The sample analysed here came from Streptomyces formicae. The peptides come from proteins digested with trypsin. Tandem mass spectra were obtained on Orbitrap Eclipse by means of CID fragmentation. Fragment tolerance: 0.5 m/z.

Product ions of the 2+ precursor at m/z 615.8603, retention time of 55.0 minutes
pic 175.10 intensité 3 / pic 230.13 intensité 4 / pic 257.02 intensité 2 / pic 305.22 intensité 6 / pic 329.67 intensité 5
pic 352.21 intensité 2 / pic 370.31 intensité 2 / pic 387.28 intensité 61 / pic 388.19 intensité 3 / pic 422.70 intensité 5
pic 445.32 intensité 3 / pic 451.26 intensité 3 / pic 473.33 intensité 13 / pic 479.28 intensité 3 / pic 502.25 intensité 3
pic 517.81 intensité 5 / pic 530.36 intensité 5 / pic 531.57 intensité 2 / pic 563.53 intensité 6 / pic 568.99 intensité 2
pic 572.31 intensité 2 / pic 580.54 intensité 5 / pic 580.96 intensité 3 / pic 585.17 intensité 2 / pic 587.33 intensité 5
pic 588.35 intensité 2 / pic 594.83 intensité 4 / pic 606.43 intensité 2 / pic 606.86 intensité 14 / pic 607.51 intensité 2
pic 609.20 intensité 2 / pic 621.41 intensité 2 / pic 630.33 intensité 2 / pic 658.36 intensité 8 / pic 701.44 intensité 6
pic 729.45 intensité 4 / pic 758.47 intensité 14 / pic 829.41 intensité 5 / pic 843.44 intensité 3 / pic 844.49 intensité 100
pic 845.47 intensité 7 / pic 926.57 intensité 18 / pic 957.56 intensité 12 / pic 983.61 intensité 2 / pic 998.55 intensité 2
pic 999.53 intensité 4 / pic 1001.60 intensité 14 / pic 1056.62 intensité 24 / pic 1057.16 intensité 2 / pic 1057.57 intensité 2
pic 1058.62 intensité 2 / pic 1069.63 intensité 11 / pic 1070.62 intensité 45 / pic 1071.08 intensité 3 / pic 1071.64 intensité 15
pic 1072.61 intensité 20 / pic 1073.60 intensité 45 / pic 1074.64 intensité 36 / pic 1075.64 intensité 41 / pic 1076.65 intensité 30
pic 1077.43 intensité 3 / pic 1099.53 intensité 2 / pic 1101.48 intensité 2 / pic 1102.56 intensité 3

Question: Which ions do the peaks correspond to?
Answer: 175.10 (y1) | 370.31 (y3-NH3) | 387.28 (y3) | 388.19 (y3 isotope) | 445.32 (a2) | 473.33 (b2) | 502.25 (y4) | 530.36 (b3) | 587.33 (b4) | 588.35 (b4 isotope) | 606.86 (prec-H2O²⁺) | 658.36 (b5) | 729.45 (b6) | 758.47 (y8) | 829.41 (y9) | 844.49 (b7) | 845.47 (b7 isotope) | 957.56 (b8) | 1056.62 (b9)

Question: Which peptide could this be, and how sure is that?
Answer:
* (tmtpro)-PAGGAADLVR, 99%